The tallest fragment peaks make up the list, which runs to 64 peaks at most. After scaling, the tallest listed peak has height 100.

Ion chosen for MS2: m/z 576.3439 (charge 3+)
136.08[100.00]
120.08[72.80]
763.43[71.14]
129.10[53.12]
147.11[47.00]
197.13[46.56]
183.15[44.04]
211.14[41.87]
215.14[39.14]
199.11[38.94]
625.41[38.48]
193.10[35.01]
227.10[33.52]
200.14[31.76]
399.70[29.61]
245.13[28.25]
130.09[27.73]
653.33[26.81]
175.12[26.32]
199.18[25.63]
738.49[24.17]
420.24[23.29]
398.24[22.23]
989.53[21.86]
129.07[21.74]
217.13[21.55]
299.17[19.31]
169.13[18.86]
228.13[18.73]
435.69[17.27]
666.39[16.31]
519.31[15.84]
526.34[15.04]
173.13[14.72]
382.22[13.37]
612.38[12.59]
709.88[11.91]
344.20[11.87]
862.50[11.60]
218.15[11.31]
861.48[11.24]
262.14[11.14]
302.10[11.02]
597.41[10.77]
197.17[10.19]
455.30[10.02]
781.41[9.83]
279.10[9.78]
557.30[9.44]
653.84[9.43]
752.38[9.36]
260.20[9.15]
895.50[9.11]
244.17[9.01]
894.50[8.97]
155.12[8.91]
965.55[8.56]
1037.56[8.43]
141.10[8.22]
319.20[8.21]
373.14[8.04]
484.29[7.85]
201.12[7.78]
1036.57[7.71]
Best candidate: KVNLAVLPEPFVTTAK
Posterior probability: 0.99
Other possibilities: none found
Chemical formula: C81H135N19O22
Share of listed intensity explained: 43%
Cleavages seen: 11 of 15
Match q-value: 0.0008
Neutral mass: 1726.010 Da
Residues the ladder does not order: K1-L4, P8-E9
Identified fragments: 147.11 is y1, 218.15 is y2, 319.20 is y3, 420.24 is y4, 519.31 is y5, 666.39 is y6, 763.43 is y7, 382.22 is y7++, 989.53 is y9, 455.30 is b4, 526.34 is b5, 625.41 is b6, 738.49 is b7, 129.10 is y1-H2O, 130.09 is y1-NH3, 200.14 is y2-H2O, 201.12 is y2-NH3, 211.14 is b2-NH3, 597.41 is a6, 299.17 is int NLA, 344.20 is int PFV, 398.24 is int VNLA, 120.08 is imm. F

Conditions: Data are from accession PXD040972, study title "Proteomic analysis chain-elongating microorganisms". The sample: organism: Clostridium kluyveri-dominated enrichment culture; material: cell pellet; medium: mineral medium. Peptides were produced with trypsin as the protease. Tandem mass spectra were obtained on Q Exactive by means of HCD fragmentation.